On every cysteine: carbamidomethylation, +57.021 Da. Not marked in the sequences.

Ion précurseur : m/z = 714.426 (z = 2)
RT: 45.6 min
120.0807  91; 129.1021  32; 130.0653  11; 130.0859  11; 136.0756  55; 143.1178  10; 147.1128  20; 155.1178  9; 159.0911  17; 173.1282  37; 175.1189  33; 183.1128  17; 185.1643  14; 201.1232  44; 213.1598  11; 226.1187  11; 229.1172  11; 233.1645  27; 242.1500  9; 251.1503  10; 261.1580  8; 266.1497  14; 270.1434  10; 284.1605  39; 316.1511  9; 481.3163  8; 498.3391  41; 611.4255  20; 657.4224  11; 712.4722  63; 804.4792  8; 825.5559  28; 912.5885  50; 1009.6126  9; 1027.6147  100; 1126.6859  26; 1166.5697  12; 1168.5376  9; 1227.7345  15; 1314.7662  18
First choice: ISTVN(+0.98)SLTLPILR [0.99]
Modified residues: deamidation on N5 | Monoisotopic mass: 1426.8395 Da | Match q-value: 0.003 | Residues whose order the peaks leave open: P10-L12
Marked peaks:
1027.6147 y9
712.4722 y6
912.5885 y8
201.1232 b2
498.3391 y4
284.1605 b3-18
173.1282 a2
175.1189 y1
825.5559 y7
1126.6859 y10
611.4255 y5
1314.7662 y12
183.1128 b2-18
1227.7345 y11
1009.6126 y9-18
316.1511 TVN(+0.98) internal
481.3163 y4-17

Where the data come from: Protease used: trypsin. The peptide ions were fragmented by HCD; the mass spectrometer was Q Exactive HF.